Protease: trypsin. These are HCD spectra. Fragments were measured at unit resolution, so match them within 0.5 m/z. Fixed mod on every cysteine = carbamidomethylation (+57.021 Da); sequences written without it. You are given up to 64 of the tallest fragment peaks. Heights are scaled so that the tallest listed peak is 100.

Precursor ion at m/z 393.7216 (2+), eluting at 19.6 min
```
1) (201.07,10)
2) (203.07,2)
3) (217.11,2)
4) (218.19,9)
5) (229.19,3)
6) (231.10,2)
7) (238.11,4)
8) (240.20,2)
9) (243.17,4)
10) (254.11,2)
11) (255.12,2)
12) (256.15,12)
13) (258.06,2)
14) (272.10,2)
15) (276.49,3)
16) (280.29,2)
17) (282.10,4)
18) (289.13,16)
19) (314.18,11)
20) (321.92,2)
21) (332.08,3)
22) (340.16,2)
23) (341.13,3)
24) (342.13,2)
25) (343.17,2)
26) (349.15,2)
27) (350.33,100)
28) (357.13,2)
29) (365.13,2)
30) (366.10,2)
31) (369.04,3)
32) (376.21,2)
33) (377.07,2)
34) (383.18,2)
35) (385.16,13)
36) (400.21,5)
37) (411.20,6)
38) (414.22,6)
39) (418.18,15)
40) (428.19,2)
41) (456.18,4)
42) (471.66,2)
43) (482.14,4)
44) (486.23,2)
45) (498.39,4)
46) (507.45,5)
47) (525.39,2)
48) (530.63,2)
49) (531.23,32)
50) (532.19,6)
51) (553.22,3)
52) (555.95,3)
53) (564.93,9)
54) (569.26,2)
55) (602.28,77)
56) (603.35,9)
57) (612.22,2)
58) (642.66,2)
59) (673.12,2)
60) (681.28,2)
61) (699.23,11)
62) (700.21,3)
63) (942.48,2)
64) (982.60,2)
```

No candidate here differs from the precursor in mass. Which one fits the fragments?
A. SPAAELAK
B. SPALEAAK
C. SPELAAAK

SPALEAAK, listed as B. Tally of matched b and y ions: 9 for A, 11 for B and 8 for C.

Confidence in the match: 99%
What each peak is:
  350.33 y_7++
  602.28 y_6
  531.23 y_5
  289.13 y_3
  418.18 y_4
  256.15 b_3
  699.23 y_7
  201.07 y_2-NH3
  603.35 y_6 M+1
  218.19 y_2
  532.19 y_5 M+1
  400.21 y_4-H2O
  238.11 b_3-H2O
  498.39 b_5
  700.21 y_7 M+1
  369.04 b_4
  272.10 y_3-NH3